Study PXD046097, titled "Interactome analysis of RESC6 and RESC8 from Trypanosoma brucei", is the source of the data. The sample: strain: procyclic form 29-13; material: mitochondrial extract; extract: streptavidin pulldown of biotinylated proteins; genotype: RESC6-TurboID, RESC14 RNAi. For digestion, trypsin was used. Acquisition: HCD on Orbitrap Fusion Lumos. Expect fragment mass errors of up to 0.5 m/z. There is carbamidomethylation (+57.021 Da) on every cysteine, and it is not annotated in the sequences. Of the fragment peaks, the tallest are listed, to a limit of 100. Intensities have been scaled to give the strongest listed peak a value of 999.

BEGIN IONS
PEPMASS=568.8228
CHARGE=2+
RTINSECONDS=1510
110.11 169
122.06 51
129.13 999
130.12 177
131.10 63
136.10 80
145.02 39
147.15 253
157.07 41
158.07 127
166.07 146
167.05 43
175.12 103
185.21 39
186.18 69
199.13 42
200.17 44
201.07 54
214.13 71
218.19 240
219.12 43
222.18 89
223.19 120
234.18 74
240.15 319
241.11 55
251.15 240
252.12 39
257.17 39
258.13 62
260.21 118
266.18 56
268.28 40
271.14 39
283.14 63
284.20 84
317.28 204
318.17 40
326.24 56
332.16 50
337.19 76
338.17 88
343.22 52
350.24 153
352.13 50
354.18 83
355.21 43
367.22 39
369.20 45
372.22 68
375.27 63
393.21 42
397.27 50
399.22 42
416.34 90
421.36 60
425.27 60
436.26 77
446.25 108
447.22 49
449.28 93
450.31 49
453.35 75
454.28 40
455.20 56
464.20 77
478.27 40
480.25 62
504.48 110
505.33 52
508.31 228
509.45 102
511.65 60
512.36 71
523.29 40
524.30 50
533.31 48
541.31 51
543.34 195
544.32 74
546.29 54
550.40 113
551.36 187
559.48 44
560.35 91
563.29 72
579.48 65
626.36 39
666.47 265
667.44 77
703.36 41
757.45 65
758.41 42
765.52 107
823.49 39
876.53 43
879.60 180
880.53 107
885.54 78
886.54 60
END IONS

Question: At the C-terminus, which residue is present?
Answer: Lysine, written K.

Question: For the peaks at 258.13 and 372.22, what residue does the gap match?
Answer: Delta = 114.09; match: asparagine (N) (residue mass 114.04).

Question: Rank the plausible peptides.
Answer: EKNVSYVVAK
Match probability: 0.98

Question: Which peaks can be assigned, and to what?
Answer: 129.13 -> y1-H2O+ | 136.10 -> imm(Y) | 147.15 -> y1+ | 200.17 -> y2-H2O+ | 218.19 -> y2+ | 240.15 -> b2-H2O+ | 258.13 -> b2+ | 317.28 -> y3+ | 354.18 -> b3-H2O+ | 372.22 -> b3+ | 416.34 -> y4+ | 453.35 -> b4-H2O+ | 504.48 -> y9++ | 541.31 -> b5-NH3+ | 579.48 -> y5+ | 666.47 -> y6+ | 667.44 -> y6+ isotope | 703.36 -> b6-H2O+ | 765.52 -> y7+ | 879.60 -> y8+ | 880.53 -> y8+ isotope

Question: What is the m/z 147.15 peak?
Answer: m/z 147.15 is identified as y1+, representing the last residue (K), charge 1+.